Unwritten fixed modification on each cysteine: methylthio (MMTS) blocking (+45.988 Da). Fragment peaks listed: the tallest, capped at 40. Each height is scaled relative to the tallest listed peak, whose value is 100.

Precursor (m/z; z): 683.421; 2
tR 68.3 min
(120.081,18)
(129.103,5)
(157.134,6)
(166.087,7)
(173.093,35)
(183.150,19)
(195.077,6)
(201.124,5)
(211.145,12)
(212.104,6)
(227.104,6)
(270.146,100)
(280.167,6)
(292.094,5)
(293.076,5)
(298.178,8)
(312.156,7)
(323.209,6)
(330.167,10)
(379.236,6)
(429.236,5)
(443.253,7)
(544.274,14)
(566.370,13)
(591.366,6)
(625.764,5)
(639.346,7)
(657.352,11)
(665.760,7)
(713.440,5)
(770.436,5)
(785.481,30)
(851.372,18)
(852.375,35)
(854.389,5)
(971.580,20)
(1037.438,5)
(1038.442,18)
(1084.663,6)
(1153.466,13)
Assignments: 785.481 is y7; 971.580 is y9; 1084.663 is y10; 591.366 is y11++; 129.103 is y1-H2O; 157.134 is a2
Top candidate: ALPLSVPVTIIDK (confidence 85%)
Theoretical neutral mass: 1364.8279 Da; Intensity explained: 14%; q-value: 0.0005; From protein: Eisosome protein SEG2 (SEG2, P34250); Location: 1082-1094; Taxon: Saccharomyces cerevisiae; Precursor neutral mass: 1364.827 Da; Specificity: one end was not made by the enzyme

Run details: Derived from Saccharomyces cerevisiae. Sample conditions: material: mitochondria; method: Orbitrap Exploris 480, DDA positive mode. The enzyme used for digestion was trypsin.